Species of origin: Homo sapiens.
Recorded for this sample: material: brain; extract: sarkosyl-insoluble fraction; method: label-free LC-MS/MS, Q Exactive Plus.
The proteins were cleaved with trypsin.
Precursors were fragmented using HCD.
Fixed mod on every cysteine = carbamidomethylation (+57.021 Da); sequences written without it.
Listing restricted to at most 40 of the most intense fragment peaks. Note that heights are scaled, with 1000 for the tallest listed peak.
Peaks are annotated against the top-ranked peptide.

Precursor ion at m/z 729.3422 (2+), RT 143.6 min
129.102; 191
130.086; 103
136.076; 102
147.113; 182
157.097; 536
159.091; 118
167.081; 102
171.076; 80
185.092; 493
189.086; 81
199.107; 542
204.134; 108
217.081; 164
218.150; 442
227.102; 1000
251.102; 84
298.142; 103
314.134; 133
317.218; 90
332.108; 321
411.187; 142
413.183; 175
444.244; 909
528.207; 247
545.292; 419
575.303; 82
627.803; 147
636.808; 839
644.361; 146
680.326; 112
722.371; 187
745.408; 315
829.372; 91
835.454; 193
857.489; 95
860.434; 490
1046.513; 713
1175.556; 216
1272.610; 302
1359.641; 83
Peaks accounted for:
129.102 y1-H2O
130.086 y1-NH3
136.076 immonium Y
147.113 y1
189.086 a2
204.134 y2
217.081 b2
317.218 y3
332.108 b3
575.303 y5
722.371 y6
835.454 y7
Sequence: TDDYQLFEELGK
Probability: 90%
Modified residues: none
Molecular formula: C65H96N14O24
Precursor mass error: -1.6 ppm
Matched intensity: 17%
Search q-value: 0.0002
Protein match: Calcium/calmodulin-dependent protein kinase type II subunit gamma (CAMK2G, Q13555)
Protein positions: 11-22
Neutral mass: 1456.670 Da
Termini: one end was not made by the enzyme